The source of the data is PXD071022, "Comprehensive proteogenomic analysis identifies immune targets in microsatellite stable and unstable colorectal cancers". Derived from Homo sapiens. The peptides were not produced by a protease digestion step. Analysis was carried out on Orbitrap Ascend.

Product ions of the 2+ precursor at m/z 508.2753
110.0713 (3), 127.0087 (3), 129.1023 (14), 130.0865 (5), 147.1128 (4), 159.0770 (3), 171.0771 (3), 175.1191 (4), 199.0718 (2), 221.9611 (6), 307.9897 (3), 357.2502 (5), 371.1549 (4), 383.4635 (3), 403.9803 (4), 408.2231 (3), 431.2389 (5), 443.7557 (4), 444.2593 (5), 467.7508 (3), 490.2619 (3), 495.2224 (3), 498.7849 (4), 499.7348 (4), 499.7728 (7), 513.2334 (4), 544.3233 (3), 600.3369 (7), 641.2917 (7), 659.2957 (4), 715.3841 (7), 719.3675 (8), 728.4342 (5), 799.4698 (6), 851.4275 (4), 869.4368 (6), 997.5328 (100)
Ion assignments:
147.1128  y1 +K
357.2502  y3 +PL
600.3369  y5 +DQ
728.4342  y6 +K
799.4698  y7 +A
443.7557  y8++ +S
659.2957  b6
869.4368  b8 +PL
129.1023  y1-H2O
130.0865  y1-NH3
199.0718  b2-H2O
513.2334  b5-H2O
641.2917  b6-H2O
851.4275  b8-H2O
Call: ESAKDQPLK, probability 99%
Modified residues: none
Monoisotopic mass: 1014.5346 Da
Share of listed intensity explained: 29%
Bond coverage: 6 of 8
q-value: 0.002
Precursor neutral mass: 1014.536 Da
Residues whose order the peaks leave open: D5-Q6, P7-L8